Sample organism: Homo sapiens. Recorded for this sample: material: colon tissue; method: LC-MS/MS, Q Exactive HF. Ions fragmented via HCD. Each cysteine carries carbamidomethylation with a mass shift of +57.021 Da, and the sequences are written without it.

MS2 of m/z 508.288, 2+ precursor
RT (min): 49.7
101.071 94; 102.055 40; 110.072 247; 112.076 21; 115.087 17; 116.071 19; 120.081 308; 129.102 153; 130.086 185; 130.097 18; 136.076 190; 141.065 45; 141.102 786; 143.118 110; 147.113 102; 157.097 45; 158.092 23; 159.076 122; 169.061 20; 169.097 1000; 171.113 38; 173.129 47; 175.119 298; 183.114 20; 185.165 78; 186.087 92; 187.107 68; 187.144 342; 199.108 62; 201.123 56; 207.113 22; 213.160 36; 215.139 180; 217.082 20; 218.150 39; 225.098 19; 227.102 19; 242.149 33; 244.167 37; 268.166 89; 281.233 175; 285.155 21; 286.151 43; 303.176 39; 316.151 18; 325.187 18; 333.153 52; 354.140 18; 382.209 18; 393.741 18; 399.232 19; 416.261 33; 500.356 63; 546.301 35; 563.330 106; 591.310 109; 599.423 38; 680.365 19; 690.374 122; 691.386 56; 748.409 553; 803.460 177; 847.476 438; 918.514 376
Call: PAVGQFLQR
Reliability: near certain, 99%
Monoisotopic mass: 1014.5611 Da | Source protein: 2'-5'-oligoadenylate synthase 3 (OAS3, Q9Y6K5) | Measured neutral mass: 1014.561 Da | Order taken from the database: none
Interpreted peaks:
101.071 94 "immonium Q"; 102.055 40 "unknown"; 110.072 247 "unknown"; 112.076 21 "unknown"; 115.087 17 "unknown"; 116.071 19 "unknown"; 120.081 308 "immonium F"; 129.102 153 "VG-CO internal"; 130.086 185 "unknown"; 130.097 18 "unknown"; 136.076 190 "unknown"; 141.065 45 "unknown"; 141.102 786 "a2"; 143.118 110 "AV-CO internal"; 147.113 102 "unknown"; 157.097 45 "VG internal"; 158.092 23 "y1-NH3"; 159.076 122 "unknown"; 169.061 20 "unknown"; 169.097 1000 "b2"; 171.113 38 "AV internal"; 173.129 47 "unknown"; 175.119 298 "y1"; 183.114 20 "unknown"; 185.165 78 "unknown"; 186.087 92 "GQ internal"; 187.107 68 "unknown"; 187.144 342 "unknown"; 199.108 62 "unknown"; 201.123 56 "unknown"; 207.113 22 "unknown"; 213.160 36 "unknown"; 215.139 180 "unknown"; 217.082 20 "unknown"; 218.150 39 "unknown"; 225.098 19 "unknown"; 227.102 19 "unknown"; 242.149 33 "LQ internal"; 244.167 37 "unknown"; 268.166 89 "b3"; 281.233 175 "unknown"; 285.155 21 "VGQ internal"; 286.151 43 "y2-NH3"; 303.176 39 "y2"; 316.151 18 "unknown"; 325.187 18 "b4"; 333.153 52 "GQF internal"; 354.140 18 "unknown"; 382.209 18 "unknown"; 393.741 18 "unknown"; 399.232 19 "y3-NH3"; 416.261 33 "y3"; 500.356 63 "unknown"; 546.301 35 "y4-NH3"; 563.330 106 "y4"; 591.310 109 "unknown"; 599.423 38 "unknown"; 680.365 19 "unknown"; 690.374 122 "unknown"; 691.386 56 "y5"; 748.409 553 "y6"; 803.460 177 "unknown"; 847.476 438 "y7"; 918.514 376 "y8"